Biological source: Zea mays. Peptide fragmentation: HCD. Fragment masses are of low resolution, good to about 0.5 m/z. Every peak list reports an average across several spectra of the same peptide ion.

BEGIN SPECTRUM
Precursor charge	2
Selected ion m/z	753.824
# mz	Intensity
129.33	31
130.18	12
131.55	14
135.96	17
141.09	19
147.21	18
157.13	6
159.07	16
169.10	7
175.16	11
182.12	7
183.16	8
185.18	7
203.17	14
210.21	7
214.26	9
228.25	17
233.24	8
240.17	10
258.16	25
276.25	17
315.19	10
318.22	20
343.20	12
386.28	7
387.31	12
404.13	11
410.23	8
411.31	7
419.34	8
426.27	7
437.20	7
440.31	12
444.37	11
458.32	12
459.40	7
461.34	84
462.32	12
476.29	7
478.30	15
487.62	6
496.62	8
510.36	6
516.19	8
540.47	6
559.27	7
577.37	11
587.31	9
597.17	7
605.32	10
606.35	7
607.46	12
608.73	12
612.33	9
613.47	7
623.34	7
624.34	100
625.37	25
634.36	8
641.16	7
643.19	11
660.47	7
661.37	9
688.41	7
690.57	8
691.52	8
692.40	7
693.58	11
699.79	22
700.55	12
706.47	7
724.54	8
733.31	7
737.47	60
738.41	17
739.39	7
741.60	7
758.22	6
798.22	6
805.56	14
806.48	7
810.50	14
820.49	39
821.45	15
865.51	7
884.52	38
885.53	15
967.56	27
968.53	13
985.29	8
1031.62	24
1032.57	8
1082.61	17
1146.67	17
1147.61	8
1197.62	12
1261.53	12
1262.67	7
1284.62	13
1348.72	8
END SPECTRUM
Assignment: GTSDDFM[+15.9949]IYGQEK
Estimated confidence: 99%
Chemical formula: C64H95N15O25S; Theoretical neutral mass: 1505.6344 Da
Interpreted peaks: 147.21 = y1; 276.25 = y2; 461.34 = y4; 624.34 = y5; 737.47 = y6; 884.52 = y7; 1031.62 = y8; 1146.67 = y9; 1261.53 = y10; 1348.72 = y11; 159.07 = b2; 476.29 = b5; 623.34 = b6; 129.33 = y1-H2O; 386.28 = y3-H2O; 387.31 = y3-NH3; 141.09 = b2-H2O; 228.25 = b3-H2O; 343.20 = b4-H2O; 458.32 = b5-H2O; 605.32 = b6-H2O; 865.51 = b8-H2O; 462.32 = y4 13C; 625.37 = y5 13C; 738.41 = y6 13C; 885.53 = y7 13C; 1032.57 = y8 13C; 1147.61 = y9 13C; 1262.67 = y10 13C